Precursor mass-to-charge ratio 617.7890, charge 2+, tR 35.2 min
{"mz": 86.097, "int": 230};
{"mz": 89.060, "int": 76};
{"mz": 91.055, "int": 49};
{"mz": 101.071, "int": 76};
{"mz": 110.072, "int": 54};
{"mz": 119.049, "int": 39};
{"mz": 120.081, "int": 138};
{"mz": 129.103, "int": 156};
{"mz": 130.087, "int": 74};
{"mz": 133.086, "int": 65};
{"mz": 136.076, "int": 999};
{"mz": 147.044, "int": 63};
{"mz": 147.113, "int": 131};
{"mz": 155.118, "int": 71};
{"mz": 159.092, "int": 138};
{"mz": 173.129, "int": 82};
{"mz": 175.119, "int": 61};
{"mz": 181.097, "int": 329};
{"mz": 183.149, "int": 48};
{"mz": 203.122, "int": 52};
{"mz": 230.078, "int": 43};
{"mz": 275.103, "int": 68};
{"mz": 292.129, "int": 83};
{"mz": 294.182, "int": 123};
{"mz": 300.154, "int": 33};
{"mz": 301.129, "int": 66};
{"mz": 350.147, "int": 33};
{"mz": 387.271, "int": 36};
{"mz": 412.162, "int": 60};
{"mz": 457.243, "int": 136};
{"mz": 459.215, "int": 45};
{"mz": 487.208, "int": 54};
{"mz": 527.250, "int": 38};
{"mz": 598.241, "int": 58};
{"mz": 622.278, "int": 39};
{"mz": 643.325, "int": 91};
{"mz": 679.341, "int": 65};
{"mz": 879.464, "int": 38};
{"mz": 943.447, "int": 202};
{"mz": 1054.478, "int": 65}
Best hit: YQGGWWYFK - 0.99
Modified residues: none | Formula: C64H75N13O13 | Theoretical neutral mass: 1233.5607 Da | Precursor mass error: +2.2 ppm | Intensity explained: 60% | Bond coverage: 5 of 8 | Measured neutral mass: 1233.563 Da | Order taken from the database: Y1-Q2, G3-W5
Annotation: Q immonium (101.071); F immonium (120.081); y1-H2O (129.103); y1-NH3 (130.087); Y immonium (136.076); y1 (147.113); W immonium (159.092); b2-NH3 (275.103); b2 (292.129); y2 (294.182); internal GGW (301.129); y3 (457.243); internal GGWW (487.208); y4 (643.325); y7 (943.447); y8-NH3 (1054.478)

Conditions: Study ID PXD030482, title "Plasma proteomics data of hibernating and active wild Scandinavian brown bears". Source species: Ursus arctos arctos. Recorded for this sample: material: blood plasma (EDTA); extract: 50K MWCO filter permeate. Cleaved with trypsin. Fragment spectra were generated by HCD and measured on Q Exactive HF.